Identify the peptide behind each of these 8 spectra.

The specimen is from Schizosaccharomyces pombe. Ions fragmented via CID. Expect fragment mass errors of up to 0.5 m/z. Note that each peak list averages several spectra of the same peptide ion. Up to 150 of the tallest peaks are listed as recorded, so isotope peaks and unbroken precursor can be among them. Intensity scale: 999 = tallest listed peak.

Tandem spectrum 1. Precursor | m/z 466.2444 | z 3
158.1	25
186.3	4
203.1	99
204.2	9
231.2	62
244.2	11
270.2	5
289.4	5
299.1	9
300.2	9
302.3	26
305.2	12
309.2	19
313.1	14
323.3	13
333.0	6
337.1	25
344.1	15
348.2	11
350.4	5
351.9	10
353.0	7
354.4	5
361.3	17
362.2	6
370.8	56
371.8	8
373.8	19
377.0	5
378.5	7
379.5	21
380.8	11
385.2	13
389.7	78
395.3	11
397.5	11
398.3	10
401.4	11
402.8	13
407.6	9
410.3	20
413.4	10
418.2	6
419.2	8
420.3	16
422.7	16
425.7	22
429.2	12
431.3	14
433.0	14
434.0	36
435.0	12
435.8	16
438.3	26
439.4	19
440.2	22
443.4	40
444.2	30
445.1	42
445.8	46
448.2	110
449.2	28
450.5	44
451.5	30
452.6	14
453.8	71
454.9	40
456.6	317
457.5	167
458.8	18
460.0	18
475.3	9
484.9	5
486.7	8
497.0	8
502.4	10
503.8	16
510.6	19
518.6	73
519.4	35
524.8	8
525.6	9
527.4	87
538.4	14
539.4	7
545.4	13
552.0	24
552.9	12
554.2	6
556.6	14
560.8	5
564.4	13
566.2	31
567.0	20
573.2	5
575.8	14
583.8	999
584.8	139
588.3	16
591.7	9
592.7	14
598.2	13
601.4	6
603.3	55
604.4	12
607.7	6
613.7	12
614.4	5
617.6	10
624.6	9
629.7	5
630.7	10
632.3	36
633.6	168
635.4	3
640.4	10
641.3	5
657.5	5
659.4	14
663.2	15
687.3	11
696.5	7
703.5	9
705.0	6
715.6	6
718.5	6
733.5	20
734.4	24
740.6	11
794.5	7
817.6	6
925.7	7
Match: MVLQGQHPAM(+15.99)IR
Posterior probability: 98%
Calculated mass: 1395.7115 Da
Bonds covered: 5 of 11
From protein: Pyrroline-5-carboxylate reductase (pro3, Q9P7Y7)
Taxon: Schizosaccharomyces pombe
What each peak is: 583.8 [y10^2] | 633.6 [y11^2] | 203.1 [a2] | 527.4 [y9^2] | 231.2 [b2] | 370.8 [y6^2] | 603.3 [y5] | 302.3 [y5^2] | 158.1 [y1-NH3] | 604.4 [y5 M+1]

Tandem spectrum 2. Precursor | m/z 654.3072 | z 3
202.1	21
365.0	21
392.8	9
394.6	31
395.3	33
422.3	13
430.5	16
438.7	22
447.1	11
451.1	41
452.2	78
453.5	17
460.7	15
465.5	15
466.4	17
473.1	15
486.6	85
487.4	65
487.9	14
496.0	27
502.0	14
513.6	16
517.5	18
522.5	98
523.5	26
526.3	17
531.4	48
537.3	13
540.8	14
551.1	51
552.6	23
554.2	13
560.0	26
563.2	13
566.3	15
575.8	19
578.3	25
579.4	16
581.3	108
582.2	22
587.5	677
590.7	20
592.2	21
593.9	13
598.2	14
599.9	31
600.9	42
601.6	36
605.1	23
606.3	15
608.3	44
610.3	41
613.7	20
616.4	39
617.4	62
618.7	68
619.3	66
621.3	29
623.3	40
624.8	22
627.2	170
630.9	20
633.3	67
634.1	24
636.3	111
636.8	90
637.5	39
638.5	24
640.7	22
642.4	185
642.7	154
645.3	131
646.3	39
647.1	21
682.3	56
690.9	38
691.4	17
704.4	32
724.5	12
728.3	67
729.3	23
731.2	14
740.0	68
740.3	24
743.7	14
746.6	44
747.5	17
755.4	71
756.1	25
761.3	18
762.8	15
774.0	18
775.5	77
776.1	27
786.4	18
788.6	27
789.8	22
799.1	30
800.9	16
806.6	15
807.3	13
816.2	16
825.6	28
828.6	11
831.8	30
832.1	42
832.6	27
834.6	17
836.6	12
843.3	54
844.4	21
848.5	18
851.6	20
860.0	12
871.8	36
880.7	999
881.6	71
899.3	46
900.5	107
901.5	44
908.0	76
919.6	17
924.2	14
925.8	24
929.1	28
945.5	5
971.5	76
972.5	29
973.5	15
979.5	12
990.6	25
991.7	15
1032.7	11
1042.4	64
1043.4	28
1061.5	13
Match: NSPLAADHIAAGDFESAM(+15.99)K
Posterior probability: 99%
Calculated mass: 1959.8996 Da
Bonds covered: 9 of 18
From protein: Putative coatomer subunit alpha (SPBPJ4664.04, Q96WV5)
Taxon: Schizosaccharomyces pombe
What each peak is: 880.7 [y17^2] | 587.5 [y17^3] | 581.3 [y5] | 900.5 [y8] | 522.5 [b11-H2O^2] | 486.6 [y9^2 or b10-H2O^2] | 452.2 [y4] | 971.5 [y9] | 755.4 [b15^2] | 728.3 [y6] | 1042.4 [y10] | 843.3 [y7] | 1043.4 [y10 M+1] | 578.3 [y11^2] | 990.6 [b10] | 729.3 [y6 M+1] | 582.2 [y5 M+1] | 202.1 [b2] | 844.4 [y7 M+1] | 991.7 [b10 M+1]

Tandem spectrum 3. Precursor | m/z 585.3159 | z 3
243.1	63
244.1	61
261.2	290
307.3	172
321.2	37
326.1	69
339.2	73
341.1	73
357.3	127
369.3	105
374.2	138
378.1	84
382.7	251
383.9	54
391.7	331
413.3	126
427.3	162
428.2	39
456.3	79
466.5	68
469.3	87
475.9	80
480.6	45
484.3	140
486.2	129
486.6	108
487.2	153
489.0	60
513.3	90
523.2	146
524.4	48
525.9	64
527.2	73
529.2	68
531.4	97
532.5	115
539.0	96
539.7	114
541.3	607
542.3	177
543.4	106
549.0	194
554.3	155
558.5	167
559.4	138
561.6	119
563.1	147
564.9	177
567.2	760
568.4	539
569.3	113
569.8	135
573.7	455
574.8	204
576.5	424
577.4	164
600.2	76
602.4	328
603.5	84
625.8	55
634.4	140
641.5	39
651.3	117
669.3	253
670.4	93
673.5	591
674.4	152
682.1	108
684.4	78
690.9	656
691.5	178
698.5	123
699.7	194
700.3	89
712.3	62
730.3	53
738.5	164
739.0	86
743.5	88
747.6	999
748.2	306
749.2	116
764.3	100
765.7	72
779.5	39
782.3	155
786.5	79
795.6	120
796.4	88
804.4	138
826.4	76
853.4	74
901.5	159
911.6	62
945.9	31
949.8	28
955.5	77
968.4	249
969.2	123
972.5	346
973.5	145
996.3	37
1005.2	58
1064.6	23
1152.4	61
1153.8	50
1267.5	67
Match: QEVPNTIADLADILNK
Posterior probability: 99%
Calculated mass: 1752.9258 Da
Bonds covered: 10 of 15
From protein: Large ribosomal subunit protein mL67 (mhr1, O60147)
Taxon: Schizosaccharomyces pombe
What each peak is: 747.6 [b14^2] | 690.9 [b13^2] | 541.3 [b10^2] | 673.5 [y6] | 576.5 [b11^2] | 972.5 [y9] | 391.7 [b7^2] | 602.4 [y5] | 261.2 [y2] | 669.3 [b6] | 968.4 [b9] | 699.7 [y13^2] | 427.3 [b8^2] | 901.5 [y8] | 782.3 [b7] | 487.2 [y4 or y9^2] | 674.4 [y6 M+1] | 973.5 [y9 M+1] | 634.4 [b12^2] | 374.2 [y3] | 804.4 [b15^2 or y15-H2O^2] | 357.3 [b3 or y3-NH3] | 795.6 [b15-H2O^2] | 651.3 [b6-H2O or y12^2] | 532.5 [b10-H2O^2] | 682.1 [b13-H2O^2] | 670.4 [b6 M+1] | 469.3 [y4-H2O] | 603.5 [y5 M+1] | 475.9 [b9-H2O^2] | 786.5 [y7] | 853.4 [b8] | 339.2 [b3-H2O] | 1267.5 [b12] | 243.1 [y2-H2O] | 1064.6 [b10-NH3]

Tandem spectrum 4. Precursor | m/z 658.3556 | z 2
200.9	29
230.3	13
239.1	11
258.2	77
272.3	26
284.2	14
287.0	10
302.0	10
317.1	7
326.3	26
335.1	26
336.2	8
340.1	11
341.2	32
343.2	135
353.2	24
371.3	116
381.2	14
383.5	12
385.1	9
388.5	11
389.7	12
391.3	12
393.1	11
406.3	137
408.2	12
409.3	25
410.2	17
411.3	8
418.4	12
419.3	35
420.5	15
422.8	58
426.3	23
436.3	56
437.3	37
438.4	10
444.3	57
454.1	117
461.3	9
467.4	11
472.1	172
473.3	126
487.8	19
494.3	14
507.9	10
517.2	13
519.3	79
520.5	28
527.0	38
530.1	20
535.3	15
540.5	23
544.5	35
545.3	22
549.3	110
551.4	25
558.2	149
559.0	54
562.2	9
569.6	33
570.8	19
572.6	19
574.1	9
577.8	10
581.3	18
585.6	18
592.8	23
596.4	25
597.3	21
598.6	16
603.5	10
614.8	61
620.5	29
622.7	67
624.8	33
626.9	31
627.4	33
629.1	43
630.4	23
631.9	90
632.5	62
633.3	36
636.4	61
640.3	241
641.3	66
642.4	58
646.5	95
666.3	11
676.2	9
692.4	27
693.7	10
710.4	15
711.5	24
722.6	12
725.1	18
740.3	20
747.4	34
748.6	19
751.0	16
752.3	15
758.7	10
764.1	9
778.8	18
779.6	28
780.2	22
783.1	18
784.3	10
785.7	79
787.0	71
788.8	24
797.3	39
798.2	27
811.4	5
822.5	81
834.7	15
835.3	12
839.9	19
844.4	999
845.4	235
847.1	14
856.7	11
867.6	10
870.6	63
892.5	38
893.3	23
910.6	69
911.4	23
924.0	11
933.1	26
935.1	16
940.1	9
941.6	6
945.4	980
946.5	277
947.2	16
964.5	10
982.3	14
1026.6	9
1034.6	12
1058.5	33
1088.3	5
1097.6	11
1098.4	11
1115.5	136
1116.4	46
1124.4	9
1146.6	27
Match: SLGITPDLIAC(+57.02)R
Posterior probability: 99%
Calculated mass: 1314.6966 Da
Bonds covered: 9 of 11
From protein: CTP synthase (ura7, O42644)
Taxon: Schizosaccharomyces pombe
What each peak is: 844.4 [y7] | 945.4 [y8] | 946.5 [y8 M+1] | 845.4 [y7 M+1] | 472.1 [b5] | 558.2 [y10^2] | 406.3 [y3] | 1115.5 [y10] | 343.2 [a4] | 454.1 [b5-H2O] | 371.3 [b4] | 549.3 [y10-H2O^2] | 519.3 [y4] | 258.2 [b3] | 910.6 [b9] | 632.5 [y5] | 444.3 [a5] | 1116.4 [y10 M+1] | 797.3 [b8] | 892.5 [b9-H2O] | 747.4 [y6] | 1058.5 [y9] | 335.1 [y2] | 551.4 [b6-H2O] | 353.2 [b4-H2O] | 911.4 [b9 M+1] | 748.6 [y6 M+1]

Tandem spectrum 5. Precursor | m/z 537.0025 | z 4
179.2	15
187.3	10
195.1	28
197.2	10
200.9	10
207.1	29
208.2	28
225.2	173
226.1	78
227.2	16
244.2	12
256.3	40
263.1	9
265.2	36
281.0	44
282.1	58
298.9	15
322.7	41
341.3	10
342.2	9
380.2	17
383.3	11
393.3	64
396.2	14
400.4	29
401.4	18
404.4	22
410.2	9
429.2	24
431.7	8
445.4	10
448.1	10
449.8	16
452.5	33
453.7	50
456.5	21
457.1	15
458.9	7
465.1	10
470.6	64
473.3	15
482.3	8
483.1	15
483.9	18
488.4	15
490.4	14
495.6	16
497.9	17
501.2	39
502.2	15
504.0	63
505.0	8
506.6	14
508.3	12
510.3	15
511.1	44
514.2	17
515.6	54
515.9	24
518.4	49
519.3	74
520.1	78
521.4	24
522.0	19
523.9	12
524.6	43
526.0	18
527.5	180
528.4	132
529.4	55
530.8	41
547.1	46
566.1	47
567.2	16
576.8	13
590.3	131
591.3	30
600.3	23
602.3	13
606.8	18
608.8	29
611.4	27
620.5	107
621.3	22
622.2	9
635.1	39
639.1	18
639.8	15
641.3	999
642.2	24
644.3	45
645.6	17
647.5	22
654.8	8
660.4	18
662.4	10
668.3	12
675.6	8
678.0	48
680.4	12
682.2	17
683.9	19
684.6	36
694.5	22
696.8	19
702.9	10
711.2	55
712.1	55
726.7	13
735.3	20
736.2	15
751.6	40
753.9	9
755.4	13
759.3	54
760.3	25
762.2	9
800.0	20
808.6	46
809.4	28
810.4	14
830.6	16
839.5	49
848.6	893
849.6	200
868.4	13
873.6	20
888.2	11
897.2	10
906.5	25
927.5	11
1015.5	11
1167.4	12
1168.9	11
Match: SHPKPEDDSVFFDDERPK
Posterior probability: 99%
Calculated mass: 2143.9811 Da
Bonds covered: 7 of 17
From protein: Carboxypeptidase Y (cpy1, O13849)
Taxon: Schizosaccharomyces pombe
What each peak is: 641.3 [y16^3] | 848.6 [y14^2] | 527.5 [y8^2] | 225.2 [b2] | 620.5 [y10^2 or b11^2] | 759.3 [y6] | 678.0 [y11^2] | 644.3 [y5] | 751.6 [b13^2] | 400.4 [y3] | 760.3 [y6 M+1] | 873.6 [b15^2]

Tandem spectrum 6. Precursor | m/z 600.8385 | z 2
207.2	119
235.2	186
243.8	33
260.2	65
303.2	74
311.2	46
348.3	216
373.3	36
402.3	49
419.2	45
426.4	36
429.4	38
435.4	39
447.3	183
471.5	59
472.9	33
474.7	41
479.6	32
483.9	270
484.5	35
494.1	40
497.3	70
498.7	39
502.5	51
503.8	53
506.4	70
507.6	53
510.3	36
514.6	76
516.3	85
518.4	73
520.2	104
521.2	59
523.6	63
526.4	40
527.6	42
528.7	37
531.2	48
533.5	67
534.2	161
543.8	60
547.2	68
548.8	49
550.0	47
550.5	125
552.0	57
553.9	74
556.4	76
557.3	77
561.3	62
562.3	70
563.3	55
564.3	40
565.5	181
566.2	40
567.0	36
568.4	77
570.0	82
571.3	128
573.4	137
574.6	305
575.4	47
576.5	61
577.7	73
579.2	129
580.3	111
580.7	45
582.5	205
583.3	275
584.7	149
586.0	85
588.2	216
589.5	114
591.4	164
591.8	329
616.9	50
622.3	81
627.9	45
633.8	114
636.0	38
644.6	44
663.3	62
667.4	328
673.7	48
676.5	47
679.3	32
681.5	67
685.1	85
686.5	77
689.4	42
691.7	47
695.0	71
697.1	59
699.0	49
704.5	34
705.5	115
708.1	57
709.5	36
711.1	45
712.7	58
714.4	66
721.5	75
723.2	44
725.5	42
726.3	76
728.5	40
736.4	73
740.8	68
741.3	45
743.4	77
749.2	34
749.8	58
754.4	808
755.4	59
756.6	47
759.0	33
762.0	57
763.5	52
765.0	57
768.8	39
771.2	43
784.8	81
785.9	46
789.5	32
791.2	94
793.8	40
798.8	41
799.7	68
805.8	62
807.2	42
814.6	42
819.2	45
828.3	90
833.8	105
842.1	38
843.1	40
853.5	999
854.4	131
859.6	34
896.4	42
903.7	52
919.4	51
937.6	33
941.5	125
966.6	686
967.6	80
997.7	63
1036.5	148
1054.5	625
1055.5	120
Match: SFIVSFM(+15.99)ILK
Posterior probability: 99%
Calculated mass: 1199.6624 Da
Bonds covered: 8 of 9
From protein: Protein atp12, mitochondrial (atp12, Q9UT16)
Taxon: Schizosaccharomyces pombe
What each peak is: 853.5 [y7] | 754.4 [y6] | 966.6 [y8] | 1054.5 [b9] | 591.8 [prec-H2O^2] | 667.4 [y5] | 483.9 [y8^2] | 348.3 [b3] | 235.2 [b2] | 447.3 [b4] | 534.2 [b5] | 1036.5 [b9-H2O] | 854.4 [y7 M+1] | 941.5 [b8] | 1055.5 [b9 M+1] | 207.2 [a2] | 520.2 [y4] | 828.3 [b7] | 516.3 [b5-H2O] | 967.6 [y8 M+1] | 736.4 [y6-H2O] | 260.2 [y2] | 755.4 [y6 M+1] | 373.3 [y3]

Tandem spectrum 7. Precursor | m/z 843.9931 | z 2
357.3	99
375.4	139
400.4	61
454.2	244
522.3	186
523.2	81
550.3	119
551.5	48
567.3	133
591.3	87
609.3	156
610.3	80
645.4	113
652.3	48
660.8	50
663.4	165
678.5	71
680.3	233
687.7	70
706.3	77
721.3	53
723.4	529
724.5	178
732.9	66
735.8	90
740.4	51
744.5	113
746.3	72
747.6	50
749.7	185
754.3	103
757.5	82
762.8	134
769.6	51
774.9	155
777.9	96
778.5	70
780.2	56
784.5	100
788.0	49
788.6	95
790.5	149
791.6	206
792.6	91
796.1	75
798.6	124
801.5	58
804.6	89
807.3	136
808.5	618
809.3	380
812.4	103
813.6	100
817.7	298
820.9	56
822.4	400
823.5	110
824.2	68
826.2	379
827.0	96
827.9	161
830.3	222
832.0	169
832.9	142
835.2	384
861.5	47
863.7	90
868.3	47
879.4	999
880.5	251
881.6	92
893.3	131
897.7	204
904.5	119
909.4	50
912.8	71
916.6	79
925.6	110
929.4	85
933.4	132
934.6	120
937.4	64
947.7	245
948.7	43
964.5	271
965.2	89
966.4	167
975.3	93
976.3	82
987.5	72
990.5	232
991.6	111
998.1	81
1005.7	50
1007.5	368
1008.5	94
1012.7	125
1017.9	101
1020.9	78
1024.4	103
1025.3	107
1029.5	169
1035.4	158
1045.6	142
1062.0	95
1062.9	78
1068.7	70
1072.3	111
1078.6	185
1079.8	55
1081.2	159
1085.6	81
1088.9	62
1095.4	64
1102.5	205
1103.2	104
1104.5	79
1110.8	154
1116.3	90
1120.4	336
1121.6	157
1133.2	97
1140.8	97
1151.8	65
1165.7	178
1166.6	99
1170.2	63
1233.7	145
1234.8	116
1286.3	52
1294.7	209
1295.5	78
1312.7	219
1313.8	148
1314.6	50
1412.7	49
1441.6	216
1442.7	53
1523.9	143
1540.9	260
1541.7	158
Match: INLLLLQGVNSFEVK
Posterior probability: 99%
Calculated mass: 1685.9716 Da
Bonds covered: 10 of 14
From protein: Cytochrome b translation regulator cbp8 (cbp8, Q10302)
Taxon: Schizosaccharomyces pombe
What each peak is: 879.4 [y8] | 808.5 [b7] | 723.4 [y6] | 822.4 [y7] | 835.2 [prec-H2O^2] | 1007.5 [y9] | 1120.4 [y10] | 964.5 [b9] | 1540.9 [b14] | 880.5 [y8 M+1] | 454.2 [b4] | 680.3 [b6] | 1312.7 [b12] | 1294.7 [b12-H2O] | 522.3 [y4] | 1078.6 [b10] | 724.5 [y6 M+1] | 1165.7 [b11] | 663.4 [b6-NH3] | 1121.6 [y10 M+1] | 609.3 [y5] | 790.5 [b7-H2O] | 1313.8 [b12 M+1] | 1233.7 [y11] | 567.3 [b5] | 550.3 [b5-NH3] | 1234.8 [y11 M+1] | 823.5 [y7 M+1] | 1166.6 [b11 M+1] | 1008.5 [y9 M+1] | 591.3 [y5-H2O] | 523.2 [y4 M+1] | 610.3 [y5 M+1] | 1295.5 [b12-H2O M+1] | 706.3 [y6-NH3] | 652.3 [a6] | 861.5 [y8-H2O]

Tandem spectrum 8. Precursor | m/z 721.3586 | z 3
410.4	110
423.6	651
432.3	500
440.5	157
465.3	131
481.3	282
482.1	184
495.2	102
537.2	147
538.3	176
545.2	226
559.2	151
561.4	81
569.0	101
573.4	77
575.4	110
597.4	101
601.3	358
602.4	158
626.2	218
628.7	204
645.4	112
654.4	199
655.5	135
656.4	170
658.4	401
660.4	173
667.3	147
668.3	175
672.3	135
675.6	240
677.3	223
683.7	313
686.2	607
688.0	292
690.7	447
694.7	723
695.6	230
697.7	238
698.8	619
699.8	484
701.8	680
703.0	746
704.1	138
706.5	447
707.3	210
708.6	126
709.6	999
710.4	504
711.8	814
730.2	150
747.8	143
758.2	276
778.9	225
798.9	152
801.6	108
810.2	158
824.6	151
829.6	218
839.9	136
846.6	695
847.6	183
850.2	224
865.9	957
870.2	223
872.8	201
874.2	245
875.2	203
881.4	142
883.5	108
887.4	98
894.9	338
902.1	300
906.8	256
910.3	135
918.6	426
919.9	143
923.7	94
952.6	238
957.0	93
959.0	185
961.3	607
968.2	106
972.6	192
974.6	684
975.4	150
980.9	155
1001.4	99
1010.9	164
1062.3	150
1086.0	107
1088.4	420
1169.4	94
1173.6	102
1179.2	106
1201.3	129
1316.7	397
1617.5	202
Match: ITEGDEISNEIDPFGIGSIR
Posterior probability: 99%
Calculated mass: 2161.0539 Da
Bonds covered: 10 of 19
From protein: Uncharacterized protein C211.03 (SPBC211.03c, Q9P7R8)
Taxon: Schizosaccharomyces pombe
What each peak is: 865.9 [b16^2] | 703.0 [y13^2] | 846.6 [y8] | 974.6 [y18^2] | 961.3 [y9] | 432.3 [y4] | 1088.4 [b10] | 1316.7 [b12] | 601.3 [b11^2] | 894.9 [b17^2] | 481.3 [y9^2] | 758.2 [b7] | 545.2 [y5 or b10^2] | 847.6 [y8 M+1] | 538.3 [y10^2] | 881.4 [y16^2] | 910.3 [y17^2] | 645.4 [b6]